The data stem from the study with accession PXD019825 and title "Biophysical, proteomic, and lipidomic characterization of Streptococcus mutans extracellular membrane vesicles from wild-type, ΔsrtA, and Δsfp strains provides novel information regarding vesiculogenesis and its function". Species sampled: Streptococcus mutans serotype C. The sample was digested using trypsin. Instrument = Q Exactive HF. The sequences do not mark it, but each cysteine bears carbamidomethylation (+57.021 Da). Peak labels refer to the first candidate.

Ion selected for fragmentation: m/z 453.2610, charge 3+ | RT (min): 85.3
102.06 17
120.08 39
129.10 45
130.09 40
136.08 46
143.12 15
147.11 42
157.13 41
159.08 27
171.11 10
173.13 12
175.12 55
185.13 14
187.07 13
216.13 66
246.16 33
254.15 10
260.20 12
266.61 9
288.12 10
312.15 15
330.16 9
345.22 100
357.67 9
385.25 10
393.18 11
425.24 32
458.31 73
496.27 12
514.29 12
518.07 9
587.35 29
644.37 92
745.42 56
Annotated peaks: 175.12 is y1; 246.16 is y2; 345.22 is y3; 458.31 is y4; 587.35 is y5; 644.37 is y6; 745.42 is y7; 330.16 is b3; 514.29 is b5; 312.15 is b3-H2O; 425.24 is b4-H2O; 496.27 is b5-H2O; 102.06 is a1; 143.12 is int AV-CO; 157.13 is int LA-CO; 159.08 is int TG; 171.11 is int AV; 185.13 is int LA; 187.07 is int GE; 288.12 is int TGE
Rank 1: ESILAVTGEIVAR
Confidence: very strong
Modified residues: none
Chemical formula: C59H104N16O20
Monoisotopic mass: 1356.7613 Da
Error: -0.1 ppm
Backbone bonds with an ion: 9 of 12
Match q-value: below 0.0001
Organism: Streptococcus mutans
Measured neutral mass: 1356.761 Da
Residues whose order the peaks leave open: E1-I3, L4-A5